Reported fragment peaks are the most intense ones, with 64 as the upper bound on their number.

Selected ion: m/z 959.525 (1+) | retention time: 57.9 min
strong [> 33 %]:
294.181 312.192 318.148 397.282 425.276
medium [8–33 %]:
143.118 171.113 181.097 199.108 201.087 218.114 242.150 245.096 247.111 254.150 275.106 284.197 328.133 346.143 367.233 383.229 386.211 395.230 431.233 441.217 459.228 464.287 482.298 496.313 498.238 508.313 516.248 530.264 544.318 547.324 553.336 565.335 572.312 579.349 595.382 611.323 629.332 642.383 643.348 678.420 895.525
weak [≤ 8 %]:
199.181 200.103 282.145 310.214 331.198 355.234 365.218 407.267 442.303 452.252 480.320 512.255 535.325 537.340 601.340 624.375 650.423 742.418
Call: AVM[Oxidation]PTLIQA
Est. probability: 0.99
Modifications: oxidation on M3
Formula: C42H74N10O13S
Matched intensity: 57%
Backbone bonds with an ion: 5 of 8
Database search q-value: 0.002
Source protein: Transmembrane and coiled-coil domain-containing protein 3 (TMCO3, Q6UWJ1)
Position in protein: 433-441
Organism: Homo sapiens
Neutral mass: 958.518 Da
Residues whose order the peaks leave open: A1-V2, P4-T5, Q8-A9
Peak annotations: 143.118 (a2), 171.113 (b2), 200.103 (y2-H2O), 218.114 (y2), 254.150 (b3-CH4SO), 294.181 (internal PTL-H2O), 312.192 (internal PTL), 318.148 (b3), 328.133 (internal M[Oxidation]PT-H2O), 331.198 (y3), 346.143 (internal M[Oxidation]PT), 355.234 (internal LIQ), 425.276 (internal PTLI), 452.252 (b5-CH4SO), 459.228 (internal M[Oxidation]PTL), 498.238 (b5-H2O), 516.248 (b5), 553.336 (internal PTLIQ), 565.335 (b6-CH4SO), 601.340 (a6), 611.323 (b6-H2O), 624.375 (y6-H2O), 629.332 (b6), 642.383 (y6), 678.420 (b7-CH4SO), 742.418 (b7), 895.525 (parent-CH4SO)

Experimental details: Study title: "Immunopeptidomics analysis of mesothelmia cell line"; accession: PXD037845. The sample comes from Homo sapiens. There was no protease digestion in this experiment. Acquired on Orbitrap Fusion.